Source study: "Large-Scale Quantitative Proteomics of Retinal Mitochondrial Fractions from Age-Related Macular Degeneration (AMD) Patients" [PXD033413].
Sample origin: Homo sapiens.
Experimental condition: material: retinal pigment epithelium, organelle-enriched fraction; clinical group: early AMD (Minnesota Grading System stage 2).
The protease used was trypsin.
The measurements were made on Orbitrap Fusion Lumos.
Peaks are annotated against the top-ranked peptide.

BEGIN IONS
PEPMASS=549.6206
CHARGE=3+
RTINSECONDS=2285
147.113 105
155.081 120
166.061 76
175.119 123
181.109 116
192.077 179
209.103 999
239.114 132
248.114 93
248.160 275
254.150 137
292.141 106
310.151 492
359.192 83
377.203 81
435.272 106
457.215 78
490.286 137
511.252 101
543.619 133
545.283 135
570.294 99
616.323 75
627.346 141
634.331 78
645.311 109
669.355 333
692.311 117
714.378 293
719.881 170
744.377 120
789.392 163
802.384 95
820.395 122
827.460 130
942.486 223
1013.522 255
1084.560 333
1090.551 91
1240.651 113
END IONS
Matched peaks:
- y1+, 147.113
- a2+, 181.109
- b2+, 209.103
- b3-H2O+, 292.141
- b3+, 310.151
- precursor-H2O+++, 543.619
- y13++, 669.355
- y14++, 719.881
- y12+, 1240.651
Peptide candidates:
1) AHTPPGNAEVTTNIPK - 0.90
Mods: none
Chemical formula: C71H115N21O24
Theoretical neutral mass: 1645.8424 Da
Mass error: -1.5 ppm
Share of listed intensity explained: 37%
Backbone bonds with an ion: 4 of 15
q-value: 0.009
Observed mass: 1645.840 Da